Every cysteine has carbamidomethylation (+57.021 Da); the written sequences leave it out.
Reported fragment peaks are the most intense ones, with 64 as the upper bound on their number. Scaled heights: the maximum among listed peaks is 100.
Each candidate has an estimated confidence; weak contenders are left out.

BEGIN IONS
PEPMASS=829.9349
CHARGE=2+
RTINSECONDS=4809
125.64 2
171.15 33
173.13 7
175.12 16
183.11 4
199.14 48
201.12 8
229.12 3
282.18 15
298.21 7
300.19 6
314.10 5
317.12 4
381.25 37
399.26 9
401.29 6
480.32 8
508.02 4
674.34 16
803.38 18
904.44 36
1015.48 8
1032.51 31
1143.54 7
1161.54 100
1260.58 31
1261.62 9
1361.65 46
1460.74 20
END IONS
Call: VVVTVEQTEEELQR
Confidence in the match: confident
Modifications: none | Monoisotopic mass: 1657.8523 Da | Precursor mass error: +1.8 ppm | Intensity explained: 94% | Bond coverage: 9 of 13 | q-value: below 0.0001 | Protein: Serine palmitoyltransferase 1 (Sptlc1, O35704) | Taxon: Mus musculus | Stretches of unproven order: E10-Q13
Fragment assignments:
171.15,a2
173.13,int VT-CO
175.12,y1
183.11,int VT-H2O
199.14,b2
201.12,int VT
229.12,int VE
282.18,int VVT-H2O
298.21,b3
300.19,int VVT
381.25,b4-H2O
399.26,b4
480.32,b5-H2O
674.34,y5
803.38,y6
904.44,y7
1015.48,y8-NH3
1032.51,y8
1143.54,y9-H2O
1161.54,y9
1260.58,y10
1361.65,y11
1460.74,y12

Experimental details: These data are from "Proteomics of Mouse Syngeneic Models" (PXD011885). Taxonomy: Mus musculus. Ten commonly used mouse syngeneic tumor models were characterised by proteomics, alongside genomics and transcriptomics, to compare them with human tumors for immuno-oncology model selection. Cells grown in vitro and tumors grown in immunocompetent strain-matched mice were split into membrane-enriched and soluble fractions. These runs are membrane fractions, one per model. The sample: strain: F9; tumor type: teratocarcinoma; extract: membrane-enriched fraction. Peptides were generated by digestion with trypsin. The peptide ions were fragmented by HCD; the mass spectrometer was Q Exactive.